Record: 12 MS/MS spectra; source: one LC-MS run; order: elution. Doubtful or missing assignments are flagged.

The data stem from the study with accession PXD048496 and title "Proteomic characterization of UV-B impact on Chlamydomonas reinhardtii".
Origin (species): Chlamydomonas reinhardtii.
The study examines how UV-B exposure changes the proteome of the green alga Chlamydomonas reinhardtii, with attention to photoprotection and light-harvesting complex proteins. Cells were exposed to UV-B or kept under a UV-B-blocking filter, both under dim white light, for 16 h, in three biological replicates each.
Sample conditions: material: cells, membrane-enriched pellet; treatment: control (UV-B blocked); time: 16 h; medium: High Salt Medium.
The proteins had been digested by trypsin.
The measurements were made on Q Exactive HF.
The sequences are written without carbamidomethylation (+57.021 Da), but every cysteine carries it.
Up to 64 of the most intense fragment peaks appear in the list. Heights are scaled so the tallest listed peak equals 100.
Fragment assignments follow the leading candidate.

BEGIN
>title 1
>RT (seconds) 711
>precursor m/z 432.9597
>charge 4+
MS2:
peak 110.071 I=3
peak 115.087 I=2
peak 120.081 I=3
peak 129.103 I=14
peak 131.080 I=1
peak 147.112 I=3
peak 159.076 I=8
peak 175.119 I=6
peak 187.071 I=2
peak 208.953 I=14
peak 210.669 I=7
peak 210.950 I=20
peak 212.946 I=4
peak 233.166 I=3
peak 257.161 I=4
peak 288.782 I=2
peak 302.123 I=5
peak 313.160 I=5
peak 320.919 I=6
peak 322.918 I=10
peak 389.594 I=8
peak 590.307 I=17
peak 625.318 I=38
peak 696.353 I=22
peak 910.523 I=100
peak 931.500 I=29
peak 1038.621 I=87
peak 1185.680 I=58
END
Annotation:
y1 +R 175.12
y6 625.32
y6++ 313.16
y7 +A 696.35
b2 +DA 187.07
a2 159.08
imm. H 110.07
Suggested sequence: DAADPHAAAAAAAGAGQHR
Match confidence: 60%
Runners-up: none

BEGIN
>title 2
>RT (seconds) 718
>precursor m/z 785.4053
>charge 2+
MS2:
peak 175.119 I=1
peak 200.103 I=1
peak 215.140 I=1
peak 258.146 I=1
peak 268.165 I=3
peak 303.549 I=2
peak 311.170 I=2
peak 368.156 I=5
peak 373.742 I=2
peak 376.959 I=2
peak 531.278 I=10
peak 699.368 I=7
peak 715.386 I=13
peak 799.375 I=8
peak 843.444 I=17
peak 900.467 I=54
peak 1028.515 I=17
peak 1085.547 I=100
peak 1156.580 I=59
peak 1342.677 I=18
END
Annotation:
y1 +R 175.12
y9 715.39
y11 +GA 843.44
y12 +G 900.47
y14 +GA 1028.52
y15 +G 1085.55
y16 +A 1156.58
b2 +LT 215.14
b3-H2O 268.17
int(AQ) 200.10
Suggested sequence: LTAQAGGAGGAGGAGGAAVR
Match confidence: 90%
Runners-up: none
Error: -3.7 ppm
Backbone bonds with an ion: 8 of 19
Order taken from the database: L1-T2, A3-Q4, G7-A8, G10-A11, G12-V19

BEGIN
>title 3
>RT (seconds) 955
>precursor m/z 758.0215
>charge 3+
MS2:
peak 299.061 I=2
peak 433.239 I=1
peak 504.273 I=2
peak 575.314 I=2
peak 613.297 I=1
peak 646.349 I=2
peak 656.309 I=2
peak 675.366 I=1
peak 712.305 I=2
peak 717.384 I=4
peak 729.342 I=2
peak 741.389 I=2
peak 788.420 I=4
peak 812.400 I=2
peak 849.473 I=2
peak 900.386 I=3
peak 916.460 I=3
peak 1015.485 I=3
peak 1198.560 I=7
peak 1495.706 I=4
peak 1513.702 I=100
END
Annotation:
y5 433.24
y6 +A 504.27
y7 +A 575.31
y8 +A 646.35
y9 +A 717.38
y10 +A 788.42
b7 613.30
b10 +AAG 812.40
Suggested sequence: AAEQAAAAAGAGGDEDGAAAAAAAAGSK
Match confidence: 90%
Runners-up: none
Error: +2.8 ppm
Backbone bonds with an ion: 8 of 27
Order taken from the database: A1-A7, A8-G10, A11-A18, A24-K28

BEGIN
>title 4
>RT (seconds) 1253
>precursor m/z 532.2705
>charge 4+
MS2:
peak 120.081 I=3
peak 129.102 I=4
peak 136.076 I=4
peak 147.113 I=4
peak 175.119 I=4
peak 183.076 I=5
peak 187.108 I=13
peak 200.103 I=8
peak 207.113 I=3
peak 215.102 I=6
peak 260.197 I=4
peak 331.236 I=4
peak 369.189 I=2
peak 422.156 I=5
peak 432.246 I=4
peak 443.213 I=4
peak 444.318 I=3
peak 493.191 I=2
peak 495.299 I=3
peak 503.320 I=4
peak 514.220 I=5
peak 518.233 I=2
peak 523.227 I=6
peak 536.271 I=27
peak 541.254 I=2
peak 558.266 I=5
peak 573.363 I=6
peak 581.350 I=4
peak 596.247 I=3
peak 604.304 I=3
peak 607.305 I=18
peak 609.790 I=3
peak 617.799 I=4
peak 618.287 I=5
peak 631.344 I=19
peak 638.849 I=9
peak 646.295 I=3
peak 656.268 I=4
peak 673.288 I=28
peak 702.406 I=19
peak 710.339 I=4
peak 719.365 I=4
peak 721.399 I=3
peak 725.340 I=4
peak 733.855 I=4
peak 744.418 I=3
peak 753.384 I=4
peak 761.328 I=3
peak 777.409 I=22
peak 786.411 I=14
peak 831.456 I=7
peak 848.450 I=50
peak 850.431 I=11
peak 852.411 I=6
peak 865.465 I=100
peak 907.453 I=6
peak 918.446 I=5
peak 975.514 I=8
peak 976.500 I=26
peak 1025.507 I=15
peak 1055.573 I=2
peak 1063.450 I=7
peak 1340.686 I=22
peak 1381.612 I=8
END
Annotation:
y1 +K 147.11
y2 +I 260.20
y5 +SGV 503.32
y11 1340.69
b5 558.27
b6 +D 673.29
b9+++ +LYR 369.19
b10++ +E 617.80
b11 +M(ox) 1381.61
y1-H2O 129.10
b6-NH3 656.27
imm. Y 136.08
Suggested sequence: TREGNDLYREM(ox)IESGVIK
Match confidence: 90%
Runners-up: none
Error: +2.6 ppm
Backbone bonds with an ion: 9 of 17
Order taken from the database: T1-N5, Y8-R9, I12-E13, S14-V16

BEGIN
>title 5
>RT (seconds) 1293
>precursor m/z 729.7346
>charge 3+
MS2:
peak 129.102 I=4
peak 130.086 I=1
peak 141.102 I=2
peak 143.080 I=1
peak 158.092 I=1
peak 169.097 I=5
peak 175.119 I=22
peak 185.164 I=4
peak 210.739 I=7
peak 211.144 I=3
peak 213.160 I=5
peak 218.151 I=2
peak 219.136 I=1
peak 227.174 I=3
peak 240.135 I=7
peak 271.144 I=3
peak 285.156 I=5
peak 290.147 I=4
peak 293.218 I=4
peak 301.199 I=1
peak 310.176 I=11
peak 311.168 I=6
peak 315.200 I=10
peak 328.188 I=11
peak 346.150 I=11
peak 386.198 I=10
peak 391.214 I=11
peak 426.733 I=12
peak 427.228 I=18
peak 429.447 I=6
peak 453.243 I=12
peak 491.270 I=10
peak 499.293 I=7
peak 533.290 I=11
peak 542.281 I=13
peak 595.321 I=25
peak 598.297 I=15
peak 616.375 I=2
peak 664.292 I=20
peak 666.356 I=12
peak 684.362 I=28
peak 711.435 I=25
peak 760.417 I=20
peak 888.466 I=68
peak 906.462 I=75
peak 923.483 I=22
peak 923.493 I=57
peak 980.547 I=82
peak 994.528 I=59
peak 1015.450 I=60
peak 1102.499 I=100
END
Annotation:
y2 +AK 218.15
y3 +P 315.20
y12 980.55
b8 684.36
b9++ +P 391.21
b10++ +A 426.73
b11 +A 923.49
b12 +A 994.53
b13++ +A 533.29
y1-H2O 129.10
y1-NH3 130.09
b2-H2O 240.14
b3-H2O 311.17
b5-H2O 453.24
b7-H2O 595.32
b8-H2O 666.36
b11-NH3 906.46
int(AP-CO) 141.10
int(AA) 143.08
int(AP) 169.10
int(AAAA) 285.16
Suggested sequence: KEAAAAAAPAAAAAAPAAAAAAAAPAK
Match confidence: 85%
Runners-up: none
Error: +0.6 ppm
Backbone bonds with an ion: 9 of 26
Order taken from the database: K1-A8, P16-A24, A26-K27

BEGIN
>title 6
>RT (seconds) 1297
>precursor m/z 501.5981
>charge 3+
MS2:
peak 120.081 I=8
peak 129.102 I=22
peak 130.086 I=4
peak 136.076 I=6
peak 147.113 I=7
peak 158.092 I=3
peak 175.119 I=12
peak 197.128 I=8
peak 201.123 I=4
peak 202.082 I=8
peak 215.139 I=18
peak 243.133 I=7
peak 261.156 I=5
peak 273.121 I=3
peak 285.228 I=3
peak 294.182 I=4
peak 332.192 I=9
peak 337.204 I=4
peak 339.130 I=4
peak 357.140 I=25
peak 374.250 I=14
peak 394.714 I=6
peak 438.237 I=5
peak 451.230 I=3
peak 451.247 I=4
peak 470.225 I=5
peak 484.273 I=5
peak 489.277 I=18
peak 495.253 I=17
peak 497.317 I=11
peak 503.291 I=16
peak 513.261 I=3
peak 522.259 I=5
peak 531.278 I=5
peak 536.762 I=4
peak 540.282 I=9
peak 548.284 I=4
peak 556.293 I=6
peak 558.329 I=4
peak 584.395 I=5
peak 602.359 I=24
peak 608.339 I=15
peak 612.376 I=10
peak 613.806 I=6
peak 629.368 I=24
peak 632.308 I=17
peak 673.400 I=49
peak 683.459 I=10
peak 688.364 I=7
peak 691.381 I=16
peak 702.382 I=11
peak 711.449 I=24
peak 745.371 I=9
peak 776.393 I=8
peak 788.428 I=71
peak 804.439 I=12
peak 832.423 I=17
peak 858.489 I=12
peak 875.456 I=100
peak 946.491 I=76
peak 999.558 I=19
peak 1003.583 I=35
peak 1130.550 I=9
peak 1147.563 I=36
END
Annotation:
y1 +R 175.12
y3 +KA 374.25
y4 +D 489.28
y5 +L 602.36
y6 +A 673.40
y6++ 337.20
y7 +D 788.43
y7++ 394.71
y8 +S 875.46
y8++ 438.24
y9 +A 946.49
y11 +SN 1147.56
b2 +EL 243.13
y1-NH3 158.09
y10-NH3++ 522.26
y11-NH3 1130.55
a2 215.14
int(IS) 201.12
int(SN) 202.08
int(SNA) 273.12
Suggested sequence: ELISNASDALDKAR
Match confidence: 99%
Runners-up: none
Error: -0.8 ppm
Backbone bonds with an ion: 10 of 13
Order taken from the database: E1-L2, S4-N5, K12-A13

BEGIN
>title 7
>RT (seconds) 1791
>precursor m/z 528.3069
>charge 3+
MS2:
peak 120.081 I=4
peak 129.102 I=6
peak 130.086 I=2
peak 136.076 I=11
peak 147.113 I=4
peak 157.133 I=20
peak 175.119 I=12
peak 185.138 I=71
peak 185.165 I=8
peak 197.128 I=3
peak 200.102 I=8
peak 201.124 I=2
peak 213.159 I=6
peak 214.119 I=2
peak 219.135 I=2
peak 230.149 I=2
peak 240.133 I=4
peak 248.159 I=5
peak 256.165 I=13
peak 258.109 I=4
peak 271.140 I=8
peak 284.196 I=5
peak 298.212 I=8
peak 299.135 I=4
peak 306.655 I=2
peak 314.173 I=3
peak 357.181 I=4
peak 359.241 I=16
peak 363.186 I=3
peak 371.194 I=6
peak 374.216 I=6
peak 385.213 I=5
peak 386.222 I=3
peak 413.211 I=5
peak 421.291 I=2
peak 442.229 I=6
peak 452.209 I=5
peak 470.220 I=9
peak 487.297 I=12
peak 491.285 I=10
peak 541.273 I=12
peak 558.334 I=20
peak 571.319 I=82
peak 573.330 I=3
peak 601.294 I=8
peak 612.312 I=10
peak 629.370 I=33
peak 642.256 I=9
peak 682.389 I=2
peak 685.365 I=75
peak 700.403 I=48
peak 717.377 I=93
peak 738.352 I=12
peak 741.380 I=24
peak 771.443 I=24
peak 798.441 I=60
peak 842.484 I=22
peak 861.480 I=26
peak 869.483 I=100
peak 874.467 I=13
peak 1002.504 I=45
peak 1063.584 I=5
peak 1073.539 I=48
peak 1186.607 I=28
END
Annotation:
y1 +K 147.11
y2 +T 248.16
y3 +D 363.19
y4 +K 491.29
y6 +PE 717.38
y9 +EGV 1002.50
y10 +A 1073.54
b2 +VI 213.16
b3 +A 284.20
y1-H2O 129.10
y1-NH3 130.09
y2-H2O 230.15
y7-H2O 798.44
a2 185.17
int(AEG) 258.11
int(IAI) 298.21
int(IAE) 314.17
int(IAEG) 371.19
int(PEKD) 470.22
Suggested sequence: VIAIIAEGVPEKDTK
Match confidence: 99%
Runners-up: none
Error: +0.7 ppm
Backbone bonds with an ion: 9 of 14
Order taken from the database: V1-I2, E7-V9, P10-E11
Probably co-isolated: ALALNPDLAR (2+), giving y1 175.12, b3 256.17, y3 359.24, y5 571.32, y6 685.37, y8 869.48

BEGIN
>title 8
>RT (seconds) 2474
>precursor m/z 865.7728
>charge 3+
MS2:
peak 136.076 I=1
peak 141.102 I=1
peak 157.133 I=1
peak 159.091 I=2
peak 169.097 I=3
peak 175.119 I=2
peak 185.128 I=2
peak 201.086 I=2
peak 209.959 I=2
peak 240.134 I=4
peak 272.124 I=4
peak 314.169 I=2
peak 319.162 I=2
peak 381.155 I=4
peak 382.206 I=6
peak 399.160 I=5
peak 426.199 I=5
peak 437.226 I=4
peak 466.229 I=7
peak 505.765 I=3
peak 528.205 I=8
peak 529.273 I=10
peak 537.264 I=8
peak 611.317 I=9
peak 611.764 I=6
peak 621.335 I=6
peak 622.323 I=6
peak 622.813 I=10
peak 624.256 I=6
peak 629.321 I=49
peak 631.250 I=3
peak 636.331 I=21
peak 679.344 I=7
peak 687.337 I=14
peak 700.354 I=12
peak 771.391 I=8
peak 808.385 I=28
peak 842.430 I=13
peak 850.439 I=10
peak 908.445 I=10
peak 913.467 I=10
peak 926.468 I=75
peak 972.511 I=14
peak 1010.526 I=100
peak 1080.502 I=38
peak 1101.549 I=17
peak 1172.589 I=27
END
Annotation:
y3 +DGK 319.16
y7 629.32
y8 +A 700.35
y9 +A 771.39
y10 +A 842.43
y11 +A 913.47
y12 +P 1010.53
y12++ 505.77
b2 +AL 185.13
b3 +E 314.17
b7 636.33
b11 972.51
b12 +E 1101.55
b13 +A 1172.59
y7-H2O 611.32
a2 157.13
int(PA-CO) 141.10
int(PA) 169.10
int(AE) 201.09
int(PAA) 240.13
int(AAE) 272.12
int(PAAAA) 382.21
int(PAAAD) 426.20
int(PPAAE) 466.23
int(PPAAEA) 537.26
Suggested sequence: ALEGPPAPPAAEAAAEAAPAAAAPAAADGK
Match confidence: 90%
Runners-up: none
Error: -0.4 ppm
Backbone bonds with an ion: 13 of 29
Order taken from the database: A1-L2, G4-A7, P8-A11, A14-A18, P24-A27, D28-K30

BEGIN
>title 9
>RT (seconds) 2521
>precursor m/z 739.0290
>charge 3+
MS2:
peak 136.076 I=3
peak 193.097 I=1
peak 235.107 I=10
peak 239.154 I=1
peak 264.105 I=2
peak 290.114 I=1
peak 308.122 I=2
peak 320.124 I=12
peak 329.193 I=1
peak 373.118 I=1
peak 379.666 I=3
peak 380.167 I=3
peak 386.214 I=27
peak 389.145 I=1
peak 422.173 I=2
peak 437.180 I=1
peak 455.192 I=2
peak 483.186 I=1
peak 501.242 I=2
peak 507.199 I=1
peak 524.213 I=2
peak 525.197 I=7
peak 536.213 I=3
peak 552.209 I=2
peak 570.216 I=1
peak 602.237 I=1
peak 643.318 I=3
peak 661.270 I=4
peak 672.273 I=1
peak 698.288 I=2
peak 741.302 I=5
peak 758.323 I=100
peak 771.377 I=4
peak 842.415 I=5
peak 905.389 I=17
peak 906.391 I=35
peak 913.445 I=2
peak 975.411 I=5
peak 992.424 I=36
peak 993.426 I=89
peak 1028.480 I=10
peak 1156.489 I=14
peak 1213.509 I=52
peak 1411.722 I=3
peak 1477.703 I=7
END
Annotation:
y5 643.32
y6 +Q 771.38
y7 +A 842.42
y8 +A 913.45
y9 +D 1028.48
imm. Y 136.08
Suggested sequence: SGADKVSIGSDAVDAAQAYYAR
Match confidence: 60%
Runners-up: none
Probably co-isolated: DFGYSFPCDGPGR (2+), giving b3 320.12, y3 329.19, y4 386.21, b4 483.19, y5 501.24, b5 570.22, y6 661.27, y7 758.32, y8 905.39, y9 992.42

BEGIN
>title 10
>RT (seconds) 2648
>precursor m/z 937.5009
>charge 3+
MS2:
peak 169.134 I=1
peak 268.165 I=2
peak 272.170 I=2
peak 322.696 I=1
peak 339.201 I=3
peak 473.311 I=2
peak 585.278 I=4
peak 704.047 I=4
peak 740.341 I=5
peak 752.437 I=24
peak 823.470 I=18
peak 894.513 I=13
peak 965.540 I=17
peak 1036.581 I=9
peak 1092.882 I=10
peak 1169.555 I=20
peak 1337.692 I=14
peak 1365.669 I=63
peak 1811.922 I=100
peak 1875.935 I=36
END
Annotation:
y2 +PR 272.17
y8 752.44
y9 +A 823.47
y10 +A 894.51
y11 +A 965.54
y12 +A 1036.58
b12 1169.56
b12++ 585.28
b14 +PV 1365.67
b7-H2O 740.34
int(APV) 268.17
int(AAPV) 339.20
Suggested sequence: NSTPSRDTAPAAPVPVAAAAAAAPAAAAVPR
Match confidence: 90%
Runners-up: none
Error: -0.9 ppm
Backbone bonds with an ion: 8 of 30
Order taken from the database: N1-A12, P13-V14, P15-A19, P24-V29, P30-R31

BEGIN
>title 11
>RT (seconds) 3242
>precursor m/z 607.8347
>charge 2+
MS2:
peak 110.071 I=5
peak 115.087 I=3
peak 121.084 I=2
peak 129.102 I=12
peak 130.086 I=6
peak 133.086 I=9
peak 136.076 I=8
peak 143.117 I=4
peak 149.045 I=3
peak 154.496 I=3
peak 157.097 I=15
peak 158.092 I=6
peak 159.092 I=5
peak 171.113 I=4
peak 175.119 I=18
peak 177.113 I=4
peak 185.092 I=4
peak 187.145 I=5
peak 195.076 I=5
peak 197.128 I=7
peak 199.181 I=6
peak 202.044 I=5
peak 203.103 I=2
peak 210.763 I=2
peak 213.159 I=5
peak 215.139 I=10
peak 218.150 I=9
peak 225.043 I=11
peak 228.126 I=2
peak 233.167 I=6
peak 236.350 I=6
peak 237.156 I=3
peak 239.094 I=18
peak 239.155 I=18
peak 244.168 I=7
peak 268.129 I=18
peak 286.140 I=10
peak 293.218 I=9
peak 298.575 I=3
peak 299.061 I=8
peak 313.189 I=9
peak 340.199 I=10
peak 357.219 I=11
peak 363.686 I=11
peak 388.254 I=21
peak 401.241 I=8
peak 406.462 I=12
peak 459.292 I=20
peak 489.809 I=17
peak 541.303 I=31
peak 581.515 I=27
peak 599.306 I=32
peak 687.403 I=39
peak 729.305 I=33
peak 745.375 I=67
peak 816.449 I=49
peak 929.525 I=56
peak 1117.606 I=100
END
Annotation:
y2 +AK 218.15
y4 +GL 388.25
y5 +A 459.29
y7 +DL 687.40
y8 +E 816.45
y9 +L 929.53
y11 +ST 1117.61
b2 +PS 185.09
b3 +T 286.14
y1-H2O 129.10
y1-NH3 130.09
b3-H2O 268.13
a2 157.10
int(GL-CO) 143.12
int(GL) 171.11
int(TL-CO) 187.15
int(TL-H2O) 197.13
int(TL) 215.14
int(AGLA) 313.19
Suggested sequence: PSTLEDLAGLAK
Match confidence: 99%
Runners-up: none
Error: -0.5 ppm
Backbone bonds with an ion: 8 of 11
Order taken from the database: D6-L7, G9-L10, A11-K12

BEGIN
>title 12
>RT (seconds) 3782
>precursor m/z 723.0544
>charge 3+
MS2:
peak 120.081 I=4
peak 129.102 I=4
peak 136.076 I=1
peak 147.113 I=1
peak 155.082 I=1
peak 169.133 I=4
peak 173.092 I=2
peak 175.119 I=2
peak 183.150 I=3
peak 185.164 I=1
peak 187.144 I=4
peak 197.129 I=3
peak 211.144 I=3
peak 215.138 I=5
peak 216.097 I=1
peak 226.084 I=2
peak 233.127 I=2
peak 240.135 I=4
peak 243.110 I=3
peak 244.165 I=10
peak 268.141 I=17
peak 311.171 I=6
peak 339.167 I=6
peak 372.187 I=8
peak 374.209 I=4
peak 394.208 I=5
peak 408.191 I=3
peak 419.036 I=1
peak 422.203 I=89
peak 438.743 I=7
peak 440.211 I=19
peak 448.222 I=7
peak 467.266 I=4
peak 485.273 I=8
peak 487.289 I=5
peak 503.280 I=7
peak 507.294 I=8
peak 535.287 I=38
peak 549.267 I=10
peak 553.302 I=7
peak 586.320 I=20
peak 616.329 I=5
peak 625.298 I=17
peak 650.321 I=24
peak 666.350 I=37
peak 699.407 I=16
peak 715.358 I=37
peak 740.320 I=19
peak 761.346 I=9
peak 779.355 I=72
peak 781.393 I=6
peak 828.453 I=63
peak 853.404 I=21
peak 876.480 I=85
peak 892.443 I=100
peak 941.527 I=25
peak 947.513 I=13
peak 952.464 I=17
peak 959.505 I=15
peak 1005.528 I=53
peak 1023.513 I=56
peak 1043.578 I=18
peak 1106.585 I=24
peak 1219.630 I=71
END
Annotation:
y1 +K 147.11
y4 +LEN 503.28
y5 +Y 666.35
y7 +PI 876.48
y7++ 438.74
y8 +A 947.51
b2 +LT 215.14
b5 +NEK 586.32
b6 +I 699.41
b8 +PY 959.51
b9 +F 1106.59
y1-H2O 129.10
y3-H2O 372.19
y4-H2O 485.27
b2-H2O 197.13
b3-H2O 311.17
b4-H2O 440.21
a2 187.14
int(IPY) 374.21
int(PYF) 408.19
int(PIYL) 487.29
int(PIYLE) 616.33
imm. F 120.08
imm. Y 136.08
Suggested sequence: LTNEKIPYFNAPIYLENK
Match confidence: 99%
Runners-up: none
Error: +2.4 ppm
Backbone bonds with an ion: 10 of 17
Order taken from the database: L1-T2, N3-K5, P7-Y8, P12-I13, L15-N17